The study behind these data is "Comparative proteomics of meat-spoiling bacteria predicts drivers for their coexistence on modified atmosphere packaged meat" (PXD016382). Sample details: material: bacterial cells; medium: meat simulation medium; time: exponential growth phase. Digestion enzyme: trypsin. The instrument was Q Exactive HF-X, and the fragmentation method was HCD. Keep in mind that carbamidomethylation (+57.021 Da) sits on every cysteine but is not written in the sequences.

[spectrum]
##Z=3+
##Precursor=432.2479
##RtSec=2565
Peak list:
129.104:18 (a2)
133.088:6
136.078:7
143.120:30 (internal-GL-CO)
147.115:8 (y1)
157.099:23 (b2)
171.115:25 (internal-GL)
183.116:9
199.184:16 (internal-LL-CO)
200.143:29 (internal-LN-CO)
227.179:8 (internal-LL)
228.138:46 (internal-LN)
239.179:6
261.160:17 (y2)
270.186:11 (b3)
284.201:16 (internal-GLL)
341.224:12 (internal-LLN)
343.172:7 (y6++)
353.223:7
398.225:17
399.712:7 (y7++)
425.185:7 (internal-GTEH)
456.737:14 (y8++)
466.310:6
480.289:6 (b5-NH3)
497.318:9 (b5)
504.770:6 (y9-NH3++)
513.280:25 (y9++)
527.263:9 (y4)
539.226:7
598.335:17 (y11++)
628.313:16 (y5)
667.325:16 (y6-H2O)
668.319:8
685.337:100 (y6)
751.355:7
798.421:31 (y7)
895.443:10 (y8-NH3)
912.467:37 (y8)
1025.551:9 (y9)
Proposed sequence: VGLLNIGTEHNK
Match confidence: 0.99
Molecular formula: C56H95N17O18
Bonds covered: 10 of 11
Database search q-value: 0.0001
Species: Brochothrix thermosphacta
Observed mass: 1293.722 Da
Order not fixed by the main ion series: E9-H10